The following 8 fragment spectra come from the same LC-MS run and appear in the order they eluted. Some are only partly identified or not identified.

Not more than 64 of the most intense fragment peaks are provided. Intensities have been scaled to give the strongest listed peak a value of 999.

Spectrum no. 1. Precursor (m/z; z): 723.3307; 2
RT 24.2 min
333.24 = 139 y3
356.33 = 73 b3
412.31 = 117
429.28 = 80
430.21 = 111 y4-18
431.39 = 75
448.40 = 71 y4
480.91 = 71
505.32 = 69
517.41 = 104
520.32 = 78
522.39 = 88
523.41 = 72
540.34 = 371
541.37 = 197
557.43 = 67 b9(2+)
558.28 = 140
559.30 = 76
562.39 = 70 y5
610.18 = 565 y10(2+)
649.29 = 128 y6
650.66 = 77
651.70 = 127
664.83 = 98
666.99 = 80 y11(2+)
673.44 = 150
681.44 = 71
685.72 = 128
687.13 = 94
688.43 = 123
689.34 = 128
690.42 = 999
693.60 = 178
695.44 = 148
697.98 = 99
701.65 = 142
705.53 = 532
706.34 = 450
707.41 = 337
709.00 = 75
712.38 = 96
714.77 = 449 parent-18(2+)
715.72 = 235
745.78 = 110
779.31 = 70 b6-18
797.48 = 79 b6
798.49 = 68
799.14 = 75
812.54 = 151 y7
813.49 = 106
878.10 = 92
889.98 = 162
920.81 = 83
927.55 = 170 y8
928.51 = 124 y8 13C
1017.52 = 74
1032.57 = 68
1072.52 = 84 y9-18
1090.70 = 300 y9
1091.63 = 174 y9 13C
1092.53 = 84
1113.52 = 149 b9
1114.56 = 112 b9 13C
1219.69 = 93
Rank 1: LNKYDYSNN[+0.9840]GEK, probability 98%
Molecular formula: C62H92N16O24; Precursor mass error: -0.1 ppm; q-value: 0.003; Stretches of unproven order: G10-K12

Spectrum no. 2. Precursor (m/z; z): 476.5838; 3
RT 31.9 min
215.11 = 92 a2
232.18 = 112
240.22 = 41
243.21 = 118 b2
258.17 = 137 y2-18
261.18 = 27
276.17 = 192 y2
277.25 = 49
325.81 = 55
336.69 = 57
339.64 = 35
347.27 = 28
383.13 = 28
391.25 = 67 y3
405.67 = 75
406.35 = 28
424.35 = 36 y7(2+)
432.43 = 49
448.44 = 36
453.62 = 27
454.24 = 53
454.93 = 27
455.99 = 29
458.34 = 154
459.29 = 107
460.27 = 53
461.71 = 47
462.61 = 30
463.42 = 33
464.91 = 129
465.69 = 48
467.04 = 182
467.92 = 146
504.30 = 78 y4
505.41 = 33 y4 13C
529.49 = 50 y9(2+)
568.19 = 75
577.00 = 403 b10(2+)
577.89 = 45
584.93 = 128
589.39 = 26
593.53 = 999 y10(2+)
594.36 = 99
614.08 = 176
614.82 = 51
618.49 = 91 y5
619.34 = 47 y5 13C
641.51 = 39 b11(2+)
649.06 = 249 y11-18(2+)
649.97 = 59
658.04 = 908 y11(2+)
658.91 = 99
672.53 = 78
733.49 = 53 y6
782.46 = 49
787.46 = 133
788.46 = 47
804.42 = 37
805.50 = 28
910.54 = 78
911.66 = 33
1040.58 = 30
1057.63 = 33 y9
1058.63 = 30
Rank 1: IEKPINN[+0.9840]NLDEK, probability 55% or IEKPINNN[+0.9840]LDEK, probability 30% or IEKPIN[+0.9840]NNLDEK, probability 10%
The fragments leave the site open.

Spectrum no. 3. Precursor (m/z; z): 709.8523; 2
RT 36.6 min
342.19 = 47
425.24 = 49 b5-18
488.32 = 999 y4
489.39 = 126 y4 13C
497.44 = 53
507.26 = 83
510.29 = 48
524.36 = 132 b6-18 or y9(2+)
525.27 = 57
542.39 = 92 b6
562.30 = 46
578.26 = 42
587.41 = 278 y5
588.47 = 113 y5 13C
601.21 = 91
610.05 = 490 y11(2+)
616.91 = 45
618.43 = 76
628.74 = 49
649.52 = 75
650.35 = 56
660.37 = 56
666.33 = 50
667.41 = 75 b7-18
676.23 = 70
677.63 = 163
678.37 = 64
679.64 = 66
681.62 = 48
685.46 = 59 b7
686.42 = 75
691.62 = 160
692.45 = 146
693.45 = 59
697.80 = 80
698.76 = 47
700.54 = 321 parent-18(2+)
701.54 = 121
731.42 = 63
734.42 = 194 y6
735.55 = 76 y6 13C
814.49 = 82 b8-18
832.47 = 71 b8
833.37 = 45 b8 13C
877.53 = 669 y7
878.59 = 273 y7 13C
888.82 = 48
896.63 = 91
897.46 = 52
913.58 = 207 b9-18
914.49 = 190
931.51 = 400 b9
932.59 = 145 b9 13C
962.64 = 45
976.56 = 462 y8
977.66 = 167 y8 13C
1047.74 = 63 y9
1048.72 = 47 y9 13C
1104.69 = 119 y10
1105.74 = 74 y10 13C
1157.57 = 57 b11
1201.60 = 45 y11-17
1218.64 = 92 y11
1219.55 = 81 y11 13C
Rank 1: TVNGAVE[+14.0157]M[+15.9949]VPESR, probability 90%
Molecular formula: C58H99N17O22S; Precursor mass error: +2.1 ppm; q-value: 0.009; Stretches of unproven order: T1-V2, P10-E11, S12-R13

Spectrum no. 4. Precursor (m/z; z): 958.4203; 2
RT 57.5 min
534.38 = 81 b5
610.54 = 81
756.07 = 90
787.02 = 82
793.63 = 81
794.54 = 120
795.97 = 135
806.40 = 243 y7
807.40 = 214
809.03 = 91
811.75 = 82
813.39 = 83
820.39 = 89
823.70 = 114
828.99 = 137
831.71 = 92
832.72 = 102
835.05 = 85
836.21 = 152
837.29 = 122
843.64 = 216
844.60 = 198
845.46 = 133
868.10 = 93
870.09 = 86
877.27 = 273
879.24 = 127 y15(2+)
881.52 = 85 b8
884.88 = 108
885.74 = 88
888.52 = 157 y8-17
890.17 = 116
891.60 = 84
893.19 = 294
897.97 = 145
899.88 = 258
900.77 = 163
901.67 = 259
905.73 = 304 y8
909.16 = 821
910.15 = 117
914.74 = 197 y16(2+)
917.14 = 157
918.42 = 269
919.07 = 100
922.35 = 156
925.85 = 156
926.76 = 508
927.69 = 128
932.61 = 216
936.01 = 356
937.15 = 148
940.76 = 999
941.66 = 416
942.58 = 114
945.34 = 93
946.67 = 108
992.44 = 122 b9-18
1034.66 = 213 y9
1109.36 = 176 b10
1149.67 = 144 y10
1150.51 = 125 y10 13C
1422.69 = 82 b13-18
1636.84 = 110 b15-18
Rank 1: SAIDM[+15.9949]MTDEVDDTTINK with an M+1 precursor, probability 50% or SAIDMM[+15.9949]TDEVDDTTINK with an M+1 precursor, probability 35%
The fragments leave the site open.

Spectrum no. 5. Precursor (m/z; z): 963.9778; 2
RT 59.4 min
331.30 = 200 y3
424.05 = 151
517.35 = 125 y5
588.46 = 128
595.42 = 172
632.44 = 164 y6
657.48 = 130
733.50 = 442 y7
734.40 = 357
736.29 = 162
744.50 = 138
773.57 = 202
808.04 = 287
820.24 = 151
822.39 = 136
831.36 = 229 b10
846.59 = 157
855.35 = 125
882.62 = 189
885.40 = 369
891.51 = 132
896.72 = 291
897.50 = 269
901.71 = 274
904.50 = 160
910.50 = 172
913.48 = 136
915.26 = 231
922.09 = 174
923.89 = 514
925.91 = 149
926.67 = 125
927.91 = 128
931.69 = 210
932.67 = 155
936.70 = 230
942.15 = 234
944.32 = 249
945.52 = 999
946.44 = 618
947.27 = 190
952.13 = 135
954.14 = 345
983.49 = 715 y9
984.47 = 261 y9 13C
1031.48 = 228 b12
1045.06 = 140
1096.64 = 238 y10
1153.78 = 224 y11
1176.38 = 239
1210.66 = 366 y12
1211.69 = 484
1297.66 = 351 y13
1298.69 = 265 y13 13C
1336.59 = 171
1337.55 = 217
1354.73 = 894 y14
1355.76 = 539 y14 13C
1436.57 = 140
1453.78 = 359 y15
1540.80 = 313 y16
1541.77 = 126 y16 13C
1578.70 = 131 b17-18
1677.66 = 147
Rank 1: N[+0.9840]ASISVGSGGLSYTDSVVGR, probability 90%
Molecular formula: C80H131N23O32; Precursor mass error: +4.1 ppm; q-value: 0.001; Stretches of unproven order: N1-I4, S16-V17, V18-R20

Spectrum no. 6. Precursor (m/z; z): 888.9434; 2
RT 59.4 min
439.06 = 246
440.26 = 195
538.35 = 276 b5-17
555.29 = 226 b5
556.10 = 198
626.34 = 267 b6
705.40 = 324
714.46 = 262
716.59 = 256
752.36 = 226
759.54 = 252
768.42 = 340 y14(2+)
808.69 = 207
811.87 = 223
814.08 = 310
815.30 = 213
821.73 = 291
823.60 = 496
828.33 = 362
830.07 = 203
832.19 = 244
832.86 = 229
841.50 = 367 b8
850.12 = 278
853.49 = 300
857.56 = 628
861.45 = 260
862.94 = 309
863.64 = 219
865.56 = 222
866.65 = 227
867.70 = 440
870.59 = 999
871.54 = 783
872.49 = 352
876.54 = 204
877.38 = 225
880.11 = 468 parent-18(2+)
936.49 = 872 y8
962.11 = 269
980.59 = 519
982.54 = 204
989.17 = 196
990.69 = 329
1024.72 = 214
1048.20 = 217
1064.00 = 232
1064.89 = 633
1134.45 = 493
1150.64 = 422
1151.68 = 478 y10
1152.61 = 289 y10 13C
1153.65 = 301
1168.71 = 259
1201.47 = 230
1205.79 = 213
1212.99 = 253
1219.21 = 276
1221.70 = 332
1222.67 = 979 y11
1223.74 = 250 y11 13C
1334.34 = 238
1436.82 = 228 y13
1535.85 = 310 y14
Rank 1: QIVDVASQN[+0.9840]DDFAVVR, probability 85%
Molecular formula: C76H121N21O28; Precursor mass error: +1.8 ppm; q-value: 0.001; Stretches of unproven order: Q1-I2, D4-V5, S7-Q8, N9-R16

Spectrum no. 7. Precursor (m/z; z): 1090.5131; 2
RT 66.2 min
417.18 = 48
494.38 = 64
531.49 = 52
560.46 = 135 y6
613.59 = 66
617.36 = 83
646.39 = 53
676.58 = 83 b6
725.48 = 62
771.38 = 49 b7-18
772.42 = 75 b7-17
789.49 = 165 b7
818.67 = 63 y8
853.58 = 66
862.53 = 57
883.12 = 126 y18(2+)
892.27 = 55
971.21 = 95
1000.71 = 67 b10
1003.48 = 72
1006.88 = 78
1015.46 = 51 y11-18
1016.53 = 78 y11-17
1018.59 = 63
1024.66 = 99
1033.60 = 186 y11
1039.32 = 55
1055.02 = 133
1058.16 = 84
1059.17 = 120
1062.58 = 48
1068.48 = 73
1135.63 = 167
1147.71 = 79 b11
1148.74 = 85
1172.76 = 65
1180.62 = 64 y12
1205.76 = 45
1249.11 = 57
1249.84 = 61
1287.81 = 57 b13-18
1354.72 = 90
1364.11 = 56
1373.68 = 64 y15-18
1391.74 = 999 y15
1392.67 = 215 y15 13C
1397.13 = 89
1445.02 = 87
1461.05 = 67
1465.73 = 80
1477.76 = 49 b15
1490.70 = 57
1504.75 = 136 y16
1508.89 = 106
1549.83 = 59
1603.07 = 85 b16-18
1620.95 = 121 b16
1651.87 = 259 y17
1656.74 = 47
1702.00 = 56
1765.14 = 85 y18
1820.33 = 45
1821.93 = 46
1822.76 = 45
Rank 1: SSQIIM[+15.9949]LPGGFSAGDE[+14.0157]PDGSGK, probability 40%

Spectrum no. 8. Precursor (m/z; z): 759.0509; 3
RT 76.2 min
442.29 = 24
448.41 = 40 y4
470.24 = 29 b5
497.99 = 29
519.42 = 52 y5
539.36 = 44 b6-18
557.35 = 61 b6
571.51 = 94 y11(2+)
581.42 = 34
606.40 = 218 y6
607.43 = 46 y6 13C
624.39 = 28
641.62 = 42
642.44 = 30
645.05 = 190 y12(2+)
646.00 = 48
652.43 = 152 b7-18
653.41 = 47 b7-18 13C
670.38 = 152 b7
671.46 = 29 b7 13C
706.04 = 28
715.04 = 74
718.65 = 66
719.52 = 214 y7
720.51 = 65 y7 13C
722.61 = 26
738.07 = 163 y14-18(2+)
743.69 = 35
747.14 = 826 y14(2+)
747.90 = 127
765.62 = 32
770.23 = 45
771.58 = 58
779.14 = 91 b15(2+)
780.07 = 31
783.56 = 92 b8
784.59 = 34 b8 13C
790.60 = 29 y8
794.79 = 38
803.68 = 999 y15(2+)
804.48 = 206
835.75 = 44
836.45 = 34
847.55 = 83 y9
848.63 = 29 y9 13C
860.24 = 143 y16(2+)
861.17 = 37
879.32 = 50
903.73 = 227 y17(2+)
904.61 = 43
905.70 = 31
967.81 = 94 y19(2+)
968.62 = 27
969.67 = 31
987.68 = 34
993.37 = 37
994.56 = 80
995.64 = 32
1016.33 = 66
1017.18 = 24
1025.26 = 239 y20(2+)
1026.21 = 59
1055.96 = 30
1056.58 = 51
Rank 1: IIDGASILGM[+15.9949]FMM[+31.9898]GALSATTVK, probability 45% or IIDGASILGM[+15.9949]FM[+31.9898]MGALSATTVK, probability 35% or IIDGASILGMFM[+31.9898]M[+15.9949]GALSATTVK, probability 10%
The fragments leave the site open.

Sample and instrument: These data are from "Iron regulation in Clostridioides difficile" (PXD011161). This one is from Clostridioides difficile 050-P50-2011. Recorded for this sample: material: cells (cytoplasmic proteome); genotype: wild type; treatment: high iron; dose: 15 µM iron; time: exponential growth phase; medium: Clostridium difficile minimal medium (CDMM). The sample was digested using trypsin. Recorded with CID fragmentation (instrument: LTQ Orbitrap Elite). Expect fragment mass errors of up to 0.5 m/z.